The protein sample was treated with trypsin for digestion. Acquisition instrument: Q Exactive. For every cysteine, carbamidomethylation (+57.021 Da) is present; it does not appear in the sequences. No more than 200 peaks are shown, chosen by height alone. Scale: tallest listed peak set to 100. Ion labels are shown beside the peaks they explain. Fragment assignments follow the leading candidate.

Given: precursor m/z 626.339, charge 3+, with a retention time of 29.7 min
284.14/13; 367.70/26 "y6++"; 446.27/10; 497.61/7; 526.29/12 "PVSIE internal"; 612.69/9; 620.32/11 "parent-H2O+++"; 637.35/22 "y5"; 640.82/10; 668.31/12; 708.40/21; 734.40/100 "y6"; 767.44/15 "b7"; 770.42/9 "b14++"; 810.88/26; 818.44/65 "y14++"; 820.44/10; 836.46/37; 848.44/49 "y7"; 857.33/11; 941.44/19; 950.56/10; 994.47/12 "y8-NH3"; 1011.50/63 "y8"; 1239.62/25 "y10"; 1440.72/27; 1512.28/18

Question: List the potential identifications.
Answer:
1) [Acetyl]-AKPVSIEVYNPNGKYR	almost certain